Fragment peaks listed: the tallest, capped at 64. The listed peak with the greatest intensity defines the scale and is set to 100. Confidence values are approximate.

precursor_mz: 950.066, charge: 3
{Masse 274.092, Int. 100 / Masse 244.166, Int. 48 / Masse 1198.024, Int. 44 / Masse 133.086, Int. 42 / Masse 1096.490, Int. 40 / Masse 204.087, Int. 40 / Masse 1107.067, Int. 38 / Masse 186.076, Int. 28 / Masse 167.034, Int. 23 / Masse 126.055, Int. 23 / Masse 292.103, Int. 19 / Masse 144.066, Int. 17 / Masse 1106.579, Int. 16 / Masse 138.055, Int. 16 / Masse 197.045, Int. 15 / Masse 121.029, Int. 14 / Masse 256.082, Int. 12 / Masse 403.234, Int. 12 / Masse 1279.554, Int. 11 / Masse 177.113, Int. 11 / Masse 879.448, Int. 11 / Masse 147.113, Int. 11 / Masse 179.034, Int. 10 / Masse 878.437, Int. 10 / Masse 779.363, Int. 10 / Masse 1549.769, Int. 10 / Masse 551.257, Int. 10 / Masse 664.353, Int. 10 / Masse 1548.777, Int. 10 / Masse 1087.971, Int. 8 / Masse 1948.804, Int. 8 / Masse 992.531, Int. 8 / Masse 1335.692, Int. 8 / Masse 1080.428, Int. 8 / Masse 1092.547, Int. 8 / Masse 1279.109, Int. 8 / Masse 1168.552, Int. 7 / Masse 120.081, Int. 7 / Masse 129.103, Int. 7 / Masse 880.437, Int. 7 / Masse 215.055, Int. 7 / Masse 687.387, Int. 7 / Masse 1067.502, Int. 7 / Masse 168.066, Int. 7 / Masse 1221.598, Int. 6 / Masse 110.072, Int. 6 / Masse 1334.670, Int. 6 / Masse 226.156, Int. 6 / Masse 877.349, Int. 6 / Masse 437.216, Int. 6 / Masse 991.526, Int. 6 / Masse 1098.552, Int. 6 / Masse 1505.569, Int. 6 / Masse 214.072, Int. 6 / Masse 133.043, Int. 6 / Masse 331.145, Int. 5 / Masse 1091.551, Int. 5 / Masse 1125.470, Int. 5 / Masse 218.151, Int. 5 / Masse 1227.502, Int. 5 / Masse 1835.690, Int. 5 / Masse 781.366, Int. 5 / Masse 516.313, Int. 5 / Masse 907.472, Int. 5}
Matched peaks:
ion	m/z
imm(F)	120.08
y1-H2O	129.10
imm(C(cam))	133.04
oxonium HexNAc fragment	138.06
oxonium HexNAc fragment	144.07
y1	147.11
oxonium HexNAc-2H2O	168.07
oxonium HexNAc-H2O	186.08
oxonium HexNAc	204.09
y2-H2O	226.16
y2	244.17
oxonium NeuAc-H2O	274.09
oxonium NeuAc	292.10
int GLC(cam)	331.15
y6	687.39
b7	877.35
y8	907.47
y9	1067.50
Y0++	1096.49
b9	1125.47
y10	1168.55
Y1++	1198.02
b12	1505.57
b16	1948.80
Sequence: RTC(cam)SENEFTC(cam)GYGLC(cam)IPK and O-linked sugar of composition HexNAc1Hex1NeuAc1 (+656.228 Da), position not fixed by the fragments (90%)

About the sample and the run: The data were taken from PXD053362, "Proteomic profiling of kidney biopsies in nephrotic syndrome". Sample species: Homo sapiens. Experimental condition: material: laser-microdissected kidney biopsy tissue (FFPE); clinical group: idiopathic nephrotic syndrome. The protein sample was treated with trypsin for digestion. Fragmentation: HCD; instrument: Orbitrap Exploris 480.